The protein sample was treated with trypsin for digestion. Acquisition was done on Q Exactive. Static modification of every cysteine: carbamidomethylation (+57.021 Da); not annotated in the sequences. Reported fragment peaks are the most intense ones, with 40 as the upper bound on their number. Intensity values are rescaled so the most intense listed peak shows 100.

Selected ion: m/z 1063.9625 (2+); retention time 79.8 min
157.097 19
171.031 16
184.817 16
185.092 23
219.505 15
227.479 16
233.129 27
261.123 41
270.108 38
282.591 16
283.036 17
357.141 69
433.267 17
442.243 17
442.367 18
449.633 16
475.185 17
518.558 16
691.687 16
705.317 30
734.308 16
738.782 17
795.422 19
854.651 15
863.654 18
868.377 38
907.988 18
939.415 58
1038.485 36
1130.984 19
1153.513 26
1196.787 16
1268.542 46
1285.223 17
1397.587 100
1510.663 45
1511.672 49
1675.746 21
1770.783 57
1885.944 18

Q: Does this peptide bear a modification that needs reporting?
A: None to report.

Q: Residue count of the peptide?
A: Residues: 19.

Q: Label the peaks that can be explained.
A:
* 705.317 = y6
* 868.377 = y7 +Y
* 939.415 = y8 +A
* 1038.485 = y9 +V
* 1153.513 = y10 +D
* 1268.542 = y11 +D
* 1397.587 = y12 +E
* 1510.663 = y13 +L
* 1770.783 = y15 +PY
* 185.092 = b2 +SP
* 357.141 = b4 +GD
* 157.097 = a2
* 233.129 = int(PY-CO)
* 261.123 = int(PY)
* 270.108 = int(PGD)
* 1511.672 = y13 isotope

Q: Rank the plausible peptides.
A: SPGDPYLEDDVAYNSEAER [secure]

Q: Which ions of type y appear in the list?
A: y6, y7, y8, y9, y10, y11, y12, y13 and y15.

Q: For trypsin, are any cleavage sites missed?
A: None present.